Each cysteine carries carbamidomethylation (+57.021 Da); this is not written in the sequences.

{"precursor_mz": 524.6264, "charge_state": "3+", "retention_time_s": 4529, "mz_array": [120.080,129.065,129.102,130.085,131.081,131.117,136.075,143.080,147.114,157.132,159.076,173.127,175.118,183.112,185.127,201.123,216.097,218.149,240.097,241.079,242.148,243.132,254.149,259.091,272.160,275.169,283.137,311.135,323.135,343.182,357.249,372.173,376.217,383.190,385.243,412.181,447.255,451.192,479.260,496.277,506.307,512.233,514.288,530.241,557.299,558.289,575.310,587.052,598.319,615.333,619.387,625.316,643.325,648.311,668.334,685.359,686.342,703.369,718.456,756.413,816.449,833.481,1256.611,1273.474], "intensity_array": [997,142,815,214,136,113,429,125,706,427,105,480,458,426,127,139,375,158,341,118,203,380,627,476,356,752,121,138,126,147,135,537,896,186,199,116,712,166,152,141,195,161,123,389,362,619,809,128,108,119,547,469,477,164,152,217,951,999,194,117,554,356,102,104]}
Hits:
1. LSAIEELLQQATGAK	99%
Modified residues: none
Chemical formula: C68H118N18O24
Calculated mass: 1570.8566 Da
Cleavages seen: 13 of 14
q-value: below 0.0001
Labelled peaks: {"703.369": "y7", "686.342": "y7-NH3", "376.217": "y4", "129.102": "y1-H2O", "575.310": "y6", "275.169": "y3", "447.255": "y5", "147.114": "y1", "254.149": "b3-H2O", "558.289": "y6-NH3", "816.449": "y8", "372.173": "IEE internal", "173.127": "a2", "643.325": "b6", "259.091": "EE internal", "625.316": "b6-H2O", "157.132": "AI-CO internal", "183.112": "b2-H2O", "243.132": "IE internal", "557.299": "y6-H2O", "272.160": "b3", "685.359": "y7-H2O", "130.085": "y1-NH3", "242.148": "LQ internal", "385.243": "b4", "218.149": "y2", "343.182": "y7-H2O 2+", "129.065": "GA internal", "496.277": "b5-H2O", "201.123": "b2", "131.081": "SA-CO internal", "357.249": "a4", "185.127": "AI internal", "514.288": "b5", "615.333": "a6", "241.079": "EE-H2O internal", "756.413": "b7", "159.076": "SA internal"}

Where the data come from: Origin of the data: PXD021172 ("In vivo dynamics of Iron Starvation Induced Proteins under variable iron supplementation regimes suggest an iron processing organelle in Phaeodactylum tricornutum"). Taxon: Phaeodactylum tricornutum. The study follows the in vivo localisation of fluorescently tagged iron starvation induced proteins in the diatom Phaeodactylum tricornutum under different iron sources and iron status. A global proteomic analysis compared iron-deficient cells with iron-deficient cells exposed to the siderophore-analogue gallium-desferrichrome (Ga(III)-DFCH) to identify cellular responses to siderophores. Sample conditions: material: cells. Peptides were generated by digestion with trypsin. The instrument was Q Exactive Plus.